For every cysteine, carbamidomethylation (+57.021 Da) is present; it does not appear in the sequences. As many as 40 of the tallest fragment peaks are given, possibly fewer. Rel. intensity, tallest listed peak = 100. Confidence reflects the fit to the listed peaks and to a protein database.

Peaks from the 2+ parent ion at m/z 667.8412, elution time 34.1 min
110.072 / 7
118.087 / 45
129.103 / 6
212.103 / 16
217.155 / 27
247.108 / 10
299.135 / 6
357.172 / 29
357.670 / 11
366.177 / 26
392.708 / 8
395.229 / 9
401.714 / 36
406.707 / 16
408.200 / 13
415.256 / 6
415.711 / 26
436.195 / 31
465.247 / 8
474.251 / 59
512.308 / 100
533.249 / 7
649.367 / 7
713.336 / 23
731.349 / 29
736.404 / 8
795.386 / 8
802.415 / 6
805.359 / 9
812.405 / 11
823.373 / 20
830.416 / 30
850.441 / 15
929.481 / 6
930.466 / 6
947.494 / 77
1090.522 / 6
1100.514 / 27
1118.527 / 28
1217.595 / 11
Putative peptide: (-17.03)-QYLPNSHPPTVV
Confidence in the match: 0.99
Calculated monoisotopic mass: 1333.6667 Da | Error: +0.9 ppm | Explained intensity: 66% | Protein match: Kappa-casein (CSN3, P07498) | Residues: 97-108 | Precursor neutral mass: 1333.668 Da | Order taken from the database: Q1-L3, P9-T10
Ions assigned: y1 (118.087), y2 (217.155), y4 (415.256), y5 (512.308), y6 (649.367), y7 (736.404), y8 (850.441), y9 (947.494), y9(2+) (474.251), b7 (823.373), b10 (1118.527), b11 (1217.595), y9-18 (929.481), y9-17 (930.466), y9-18(2+) (465.247), b7-18 (805.359), b10-18 (1100.514), a2 (247.108), internal PN (212.103), internal PNS (299.135), internal PPTV (395.229), internal PNSH (436.195), internal PNSHP (533.249), imm(H) (110.072)

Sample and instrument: Sample: Homo sapiens. Recorded for this sample: material: breast milk. Note that fragmentation was by HCD.